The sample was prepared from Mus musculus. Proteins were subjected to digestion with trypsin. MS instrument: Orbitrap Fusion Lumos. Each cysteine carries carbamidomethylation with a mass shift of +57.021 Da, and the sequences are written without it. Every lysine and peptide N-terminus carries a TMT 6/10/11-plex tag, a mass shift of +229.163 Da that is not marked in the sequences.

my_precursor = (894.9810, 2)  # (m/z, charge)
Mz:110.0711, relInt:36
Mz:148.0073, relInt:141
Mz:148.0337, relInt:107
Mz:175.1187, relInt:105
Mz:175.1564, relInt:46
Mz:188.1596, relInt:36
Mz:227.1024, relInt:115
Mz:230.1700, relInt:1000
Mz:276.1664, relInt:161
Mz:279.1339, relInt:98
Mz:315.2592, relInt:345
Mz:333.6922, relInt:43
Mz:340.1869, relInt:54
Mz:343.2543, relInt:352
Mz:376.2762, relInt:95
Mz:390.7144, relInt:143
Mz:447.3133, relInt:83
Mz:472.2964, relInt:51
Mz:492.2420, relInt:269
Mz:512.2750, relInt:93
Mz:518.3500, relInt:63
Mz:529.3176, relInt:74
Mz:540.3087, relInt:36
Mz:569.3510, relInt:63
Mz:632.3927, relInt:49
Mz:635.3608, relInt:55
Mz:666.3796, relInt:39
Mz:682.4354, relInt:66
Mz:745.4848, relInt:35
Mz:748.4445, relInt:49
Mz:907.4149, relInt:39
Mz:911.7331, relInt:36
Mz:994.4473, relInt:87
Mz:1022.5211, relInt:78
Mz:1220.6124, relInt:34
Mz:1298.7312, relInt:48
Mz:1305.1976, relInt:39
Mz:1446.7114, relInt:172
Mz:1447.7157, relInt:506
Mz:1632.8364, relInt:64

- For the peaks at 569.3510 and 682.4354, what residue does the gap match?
  The interval measures 113.0844 and matches leucine or isoleucine (L/I), residue mass 113.0841.

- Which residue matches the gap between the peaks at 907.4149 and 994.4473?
  The observed gap, 87.0324, agrees with the residue mass of serine (S), 87.0320.

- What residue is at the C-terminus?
  Arginine, written R.

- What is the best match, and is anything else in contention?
  IPELLSGGSVDSETR
Assignment confidence: 0.99

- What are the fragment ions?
  175.1187  y1
276.1664  y2
492.2420  y4
907.4149  y9
994.4473  y10
1220.6124  y12
1446.7114  y14
343.2543  b1
569.3510  b3
682.4354  b4
315.2592  a1
340.1869  internal PEL
230.1700  whole tag

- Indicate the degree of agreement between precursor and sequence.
  Expected m/z 894.9807; deviation +0.4 ppm.

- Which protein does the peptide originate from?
  Leukocyte elastase inhibitor (Serpinb9, O08797), residues 144 to 158.

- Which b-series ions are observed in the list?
  b1, b3 and b4.